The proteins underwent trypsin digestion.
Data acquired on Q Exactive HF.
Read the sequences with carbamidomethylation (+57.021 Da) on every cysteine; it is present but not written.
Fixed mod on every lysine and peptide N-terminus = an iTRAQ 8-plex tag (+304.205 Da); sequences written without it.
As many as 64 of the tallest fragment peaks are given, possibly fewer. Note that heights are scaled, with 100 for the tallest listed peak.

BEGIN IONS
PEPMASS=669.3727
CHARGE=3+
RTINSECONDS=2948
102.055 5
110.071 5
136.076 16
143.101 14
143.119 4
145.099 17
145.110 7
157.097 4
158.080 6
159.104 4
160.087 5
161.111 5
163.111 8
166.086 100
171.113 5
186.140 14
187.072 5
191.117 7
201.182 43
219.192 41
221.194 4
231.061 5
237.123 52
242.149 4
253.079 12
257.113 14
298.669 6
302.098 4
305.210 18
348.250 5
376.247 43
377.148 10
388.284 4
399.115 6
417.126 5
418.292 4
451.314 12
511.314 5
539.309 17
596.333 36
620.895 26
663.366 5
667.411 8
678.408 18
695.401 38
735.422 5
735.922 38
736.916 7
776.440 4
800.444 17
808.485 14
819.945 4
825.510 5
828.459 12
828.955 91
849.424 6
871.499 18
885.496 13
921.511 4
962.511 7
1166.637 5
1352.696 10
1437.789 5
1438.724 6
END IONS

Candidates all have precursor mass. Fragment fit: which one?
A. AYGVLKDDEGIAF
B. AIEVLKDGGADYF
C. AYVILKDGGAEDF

Select A (AYGVLKDDEGIAF). Series b and y, matched ions: 13 for A, 2 for B and 3 for C.

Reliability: 99%
Explained peaks: 102.06: imm E, 136.08: imm Y, 143.12: int(GI-CO), 157.10: int(GV), 166.09: y1, 171.11: int(GI), 187.07: int(EG), 231.06: int(DD), 237.12: y2, 242.15: int(GIA), 302.10: int(DEG), 305.21: tag ion, 348.25: a1, 376.25: b1, 417.13: int(DDEG), 511.31: a2, 539.31: b2, 596.33: b3, 620.90: b6++, 663.37: precursor-H2O+++, 667.41: a4, 678.41: b7++, 695.40: b4, 735.92: b8++, 776.44: int(LKDD), 800.44: b9++, 808.49: b5, 819.95: b10-H2O++, 828.96: b10++, 885.50: b11++